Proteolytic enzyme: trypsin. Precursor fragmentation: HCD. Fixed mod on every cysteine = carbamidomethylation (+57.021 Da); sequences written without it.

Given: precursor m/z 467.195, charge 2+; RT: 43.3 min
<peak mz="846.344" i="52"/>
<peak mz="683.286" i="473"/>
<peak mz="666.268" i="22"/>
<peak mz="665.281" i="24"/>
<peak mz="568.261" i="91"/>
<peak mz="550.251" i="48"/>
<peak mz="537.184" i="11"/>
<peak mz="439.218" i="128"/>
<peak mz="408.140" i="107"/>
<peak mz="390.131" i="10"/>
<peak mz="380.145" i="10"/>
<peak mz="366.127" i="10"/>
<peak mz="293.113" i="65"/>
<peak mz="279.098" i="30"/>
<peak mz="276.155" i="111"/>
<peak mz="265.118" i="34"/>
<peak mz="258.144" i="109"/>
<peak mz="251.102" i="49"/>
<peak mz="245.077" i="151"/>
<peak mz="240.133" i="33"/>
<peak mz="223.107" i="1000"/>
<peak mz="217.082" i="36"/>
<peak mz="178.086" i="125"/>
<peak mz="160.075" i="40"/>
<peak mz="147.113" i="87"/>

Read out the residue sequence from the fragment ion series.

The precursor ion (m/z 467.195, charge 2+) has a neutral mass of 932.375 Da.

Stepping through the y ions from the C-terminus, beginning from water plus a proton (19.018):
y1 147.113: +128.095 = K
y2 276.155: +129.042 = E
y3 439.218: +163.063 = Y
y4 568.261: +129.043 = E
y5 683.286: +115.025 = D
y6 846.344: +163.058 = Y
Going from the last y ion to the whole peptide (MH+): 87.04 = S

b series | from N-terminus | start H+ (1.007):
b2 251.102: +250.095 = perhaps S + Y (order unknown)
b3 366.127: +115.025 = D

matched_peptide = SYDEYEK; calculated_mass = 932.376 Da.

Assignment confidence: near certain
Ion assignments: 147.113 y1, 217.082 internal-DE-CO, 223.107 a2, 245.077 internal-DE, 251.102 b2, 258.144 y2-H2O, 265.118 internal-EY-CO, 276.155 y2, 279.098 internal-YD, 293.113 internal-EY, 366.127 b3, 390.131 internal-YDE-H2O, 408.140 internal-YDE, 439.218 y3, 537.184 internal-DEYE, 550.251 y4-H2O, 568.261 y4, 665.281 y5-H2O, 683.286 y5, 846.344 y6